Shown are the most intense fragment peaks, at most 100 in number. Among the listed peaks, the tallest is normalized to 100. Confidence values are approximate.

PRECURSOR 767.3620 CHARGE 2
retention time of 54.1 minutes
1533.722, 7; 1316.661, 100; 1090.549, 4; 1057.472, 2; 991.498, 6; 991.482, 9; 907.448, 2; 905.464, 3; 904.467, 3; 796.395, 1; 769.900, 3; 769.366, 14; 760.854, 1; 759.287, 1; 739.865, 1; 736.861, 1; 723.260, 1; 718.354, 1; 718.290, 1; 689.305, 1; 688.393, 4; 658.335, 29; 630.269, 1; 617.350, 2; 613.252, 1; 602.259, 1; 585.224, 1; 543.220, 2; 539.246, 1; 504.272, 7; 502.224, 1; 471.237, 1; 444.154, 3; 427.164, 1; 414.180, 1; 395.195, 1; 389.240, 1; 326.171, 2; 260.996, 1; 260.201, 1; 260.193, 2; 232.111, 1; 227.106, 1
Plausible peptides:
  GC[+57.0215]PEVSSQ[+0.9840]ALEDLK (probable)
Modifications: carbamidomethylation on C2 and deamidation on Q8; Formula: C63H104N16O26S; Matched intensity: 63%; Cleavages seen: 8 of 13; Protein match: Thrombospondin type 3 repeat-containing protein (SAMN05444388_109118, A0A1M5S404); Location: 354-367; Protein's organism: Flavobacterium johnsoniae
Peak annotations:
m/z 260.201: y(2)
m/z 504.272: y(4)
m/z 617.350: y(5)
m/z 688.393: y(6)
m/z 904.467: y(8)
m/z 991.498: y(9)
m/z 1090.549: y(10)
m/z 1316.661: y(12)
m/z 444.154: b(4)
m/z 543.220: b(5)
m/z 1533.722: parent
m/z 227.106: int(PE)
m/z 326.171: int(PEV)
m/z 905.464: y(8) isotope

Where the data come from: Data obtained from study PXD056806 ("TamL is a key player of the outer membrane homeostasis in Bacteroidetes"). The origin of the sample is Flavobacterium johnsoniae. Digestion: trypsin. Analysis was carried out on timsTOF Pro.